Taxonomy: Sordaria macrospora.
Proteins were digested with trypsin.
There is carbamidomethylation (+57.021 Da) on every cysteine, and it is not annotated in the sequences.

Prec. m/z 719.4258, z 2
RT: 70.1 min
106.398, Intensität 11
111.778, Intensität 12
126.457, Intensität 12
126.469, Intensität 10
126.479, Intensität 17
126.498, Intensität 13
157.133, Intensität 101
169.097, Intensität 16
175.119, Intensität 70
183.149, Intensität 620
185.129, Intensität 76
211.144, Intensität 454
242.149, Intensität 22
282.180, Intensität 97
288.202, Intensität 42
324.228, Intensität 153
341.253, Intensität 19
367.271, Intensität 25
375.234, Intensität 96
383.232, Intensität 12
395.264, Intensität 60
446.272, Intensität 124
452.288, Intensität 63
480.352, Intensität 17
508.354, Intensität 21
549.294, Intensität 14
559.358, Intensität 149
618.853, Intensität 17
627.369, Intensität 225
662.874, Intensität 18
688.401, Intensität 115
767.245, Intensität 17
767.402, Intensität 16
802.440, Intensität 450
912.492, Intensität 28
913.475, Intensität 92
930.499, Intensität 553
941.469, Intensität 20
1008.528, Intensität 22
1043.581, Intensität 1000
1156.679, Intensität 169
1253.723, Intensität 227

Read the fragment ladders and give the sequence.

Given a precursor m/z of 719.4258 and a charge of 2+, the neutral mass equals 1436.837 Da.

y fragments, read from the C-terminus, starting with one water and one proton (19.018):
y1 175.119: +156.101 = R
y2 288.202: +113.083 = L/I
y3 375.234: +87.032 = S
y4 446.272: +71.038 = A
y5 559.358: +113.086 = L/I
y6 688.401: +129.043 = E
y7 802.440: +114.039 = N
y8 930.499: +128.059 = Q
y9 1043.581: +113.082 = L/I
y10 1156.679: +113.098 = L/I
y11 1253.723: +97.044 = P
From the last y ion to the intact peptide (MH+): 184.12 = a gap (could be A + L/I, in either order)

b ladder (N-terminus first), start = proton (1.007):
b2 185.129: +184.122 = a gap (could be A + L/I, in either order)
b3 282.180: +97.051 = P
b4 395.264: +113.084 = L/I
b5 508.354: +113.090 = L/I

Together the steps give [184.122]PLLQNELASLR, with each open stretch written as its mass. Mass does not tell L from I, so L stands for either.

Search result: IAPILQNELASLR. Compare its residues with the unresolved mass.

The gap of 184.122 is IA, calculated 184.121.
Peptide mass: 1436.835 Da (calculated).

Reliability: 0.99
Assigned peaks:
  157.133 a2
  169.097 internal AP
  175.119 y1
  183.149 internal PI-CO
  185.129 b2
  211.144 internal PI
  242.149 internal LQ
  282.180 b3
  288.202 y2
  324.228 internal PIL
  367.271 a4
  375.234 y3
  395.264 b4
  446.272 y4
  452.288 internal PILQ
  480.352 a5
  508.354 b5
  559.358 y5
  618.853 y11-NH3^2
  627.369 y11^2
  662.874 y12^2
  688.401 y6
  802.440 y7
  912.492 y8-H2O
  913.475 y8-NH3
  930.499 y8
  1043.581 y9
  1156.679 y10
  1253.723 y11